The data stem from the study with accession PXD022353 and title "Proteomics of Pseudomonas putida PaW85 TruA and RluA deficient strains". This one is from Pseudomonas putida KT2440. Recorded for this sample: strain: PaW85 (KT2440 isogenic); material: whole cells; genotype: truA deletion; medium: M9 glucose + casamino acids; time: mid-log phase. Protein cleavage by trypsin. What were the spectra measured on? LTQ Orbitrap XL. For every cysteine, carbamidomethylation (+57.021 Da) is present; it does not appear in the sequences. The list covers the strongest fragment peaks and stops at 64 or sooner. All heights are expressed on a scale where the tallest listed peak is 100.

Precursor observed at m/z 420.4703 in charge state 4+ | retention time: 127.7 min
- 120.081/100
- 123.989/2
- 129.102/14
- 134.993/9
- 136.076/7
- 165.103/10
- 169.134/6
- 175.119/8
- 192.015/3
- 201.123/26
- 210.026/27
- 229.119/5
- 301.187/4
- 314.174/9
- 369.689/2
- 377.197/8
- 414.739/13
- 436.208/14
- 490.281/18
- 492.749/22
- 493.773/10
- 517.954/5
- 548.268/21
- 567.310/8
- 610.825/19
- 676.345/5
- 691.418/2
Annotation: 301.19 (y3 +GPK); 691.42 (y6 +KVY); 414.74 (y7 2+ +H); 493.77 (y9 2+ +SA); 567.31 (y10 2+ +F); 610.83 (y11 2+ +S); 676.35 (y12 2+ +M); 129.10 (y1-H2O); 201.12 (DL-CO internal); 229.12 (DL internal); 120.08 (Imm-F); 136.08 (Imm-Y)
Candidate: VDLMSFSAHKVYGPK
How sure: firm
Modified residues: none; Chemical formula: C77H119N19O21S; Bonds covered: 7 of 14; Precursor neutral mass: 1677.852 Da; Order taken from the database: V1-L3, S7-A8, K10-Y12, G13-K15